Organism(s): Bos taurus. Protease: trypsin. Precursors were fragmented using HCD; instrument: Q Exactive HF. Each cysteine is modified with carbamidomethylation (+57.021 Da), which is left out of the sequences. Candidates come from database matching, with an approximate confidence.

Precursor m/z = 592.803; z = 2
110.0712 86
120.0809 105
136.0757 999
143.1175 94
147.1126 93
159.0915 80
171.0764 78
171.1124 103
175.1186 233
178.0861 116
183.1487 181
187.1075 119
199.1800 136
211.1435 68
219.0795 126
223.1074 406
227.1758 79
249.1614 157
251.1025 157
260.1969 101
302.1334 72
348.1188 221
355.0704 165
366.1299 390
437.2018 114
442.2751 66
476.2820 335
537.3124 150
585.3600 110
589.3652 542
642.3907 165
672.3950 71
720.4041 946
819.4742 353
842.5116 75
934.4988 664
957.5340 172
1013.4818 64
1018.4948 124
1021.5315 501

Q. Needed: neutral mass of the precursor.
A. 1183.591 Da, calculated as (m/z − 1.00728) × 2.

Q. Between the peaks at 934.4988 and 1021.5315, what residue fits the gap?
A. The interval measures 87.0327 and matches serine (S), residue mass 87.0320.

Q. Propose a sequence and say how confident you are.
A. YSDVMLSLTR
Certainty: 0.99

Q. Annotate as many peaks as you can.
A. imm Y = 136.0757; y1 = 175.1186; a2 = 223.1074; b2 = 251.1025; SDV internal = 302.1334; b3-H2O = 348.1188; b3 = 366.1299; y4 = 476.2820; y5 = 589.3652; y6 = 720.4041; y7 = 819.4742; y8 = 934.4988; y9 = 1021.5315

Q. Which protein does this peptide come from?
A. Thiopurine S-methyltransferase (TPMT, Q17QQ2), residues 166 to 175.